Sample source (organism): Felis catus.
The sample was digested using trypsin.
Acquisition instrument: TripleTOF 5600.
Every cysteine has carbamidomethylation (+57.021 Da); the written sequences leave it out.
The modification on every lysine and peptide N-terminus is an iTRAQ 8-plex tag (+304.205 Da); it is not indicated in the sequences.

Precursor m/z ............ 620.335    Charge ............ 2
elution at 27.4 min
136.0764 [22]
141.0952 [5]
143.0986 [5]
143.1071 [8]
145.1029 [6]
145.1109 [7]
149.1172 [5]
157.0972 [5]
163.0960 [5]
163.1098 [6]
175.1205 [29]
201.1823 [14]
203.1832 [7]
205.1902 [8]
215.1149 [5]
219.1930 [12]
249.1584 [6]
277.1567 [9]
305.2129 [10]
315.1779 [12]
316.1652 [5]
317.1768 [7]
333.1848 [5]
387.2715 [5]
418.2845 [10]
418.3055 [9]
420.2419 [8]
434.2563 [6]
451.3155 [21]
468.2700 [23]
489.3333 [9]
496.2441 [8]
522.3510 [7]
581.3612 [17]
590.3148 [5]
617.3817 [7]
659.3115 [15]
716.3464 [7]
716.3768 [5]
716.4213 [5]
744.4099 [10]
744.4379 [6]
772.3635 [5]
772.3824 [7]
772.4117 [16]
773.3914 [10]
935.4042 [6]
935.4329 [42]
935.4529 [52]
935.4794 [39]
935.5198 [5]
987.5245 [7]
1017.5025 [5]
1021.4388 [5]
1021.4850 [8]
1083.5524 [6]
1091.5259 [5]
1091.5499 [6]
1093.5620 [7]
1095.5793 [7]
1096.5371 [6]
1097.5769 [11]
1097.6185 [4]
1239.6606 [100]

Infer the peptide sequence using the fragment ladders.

Precursor record: m/z 620.335 | charge 2+ | neutral mass 1238.655 Da.

Reading the y ions from the C-terminus, with water plus a proton (19.018) as the start:
y1 175.1205: +156.1027 = R
y3 333.1848: +158.0643 = a gap (could be A + S, or G + T, in either order)
y4 496.2441: +163.0593 = Y
y5 659.3115: +163.0674 = Y
y6 772.4117: +113.1002 = L/I
From the end of the y ladder to the whole peptide (MH+): 467.25 = Y with the terminal +304.21

Reading the b ions from the N-terminus, with a proton (1.007) as the start:
b1 468.2700: +467.2627 = Y with the terminal +304.21
b2 581.3612: +113.0912 = L/I
b3 744.4099: +163.0487 = Y

So far the sequence reads YLYY[158.0643]R, with masses in place of the unread parts. Any L could be I.

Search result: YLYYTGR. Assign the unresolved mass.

TG accounts for the 158.0643 gap (calc. 158.069).
Peptide mass: 1238.660 Da (calculated).

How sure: 0.99
Matched peaks: 136.08 Y immonium, 175.12 y1, 215.11 y2-17, 305.21 cleaved tag, 315.18 y3-18, 316.17 y3-17, 333.18 y3, 468.27 b1, 496.24 y4, 581.36 b2, 659.31 y5, 716.42 a3, 744.41 b3, 772.41 y6, 1239.66 prec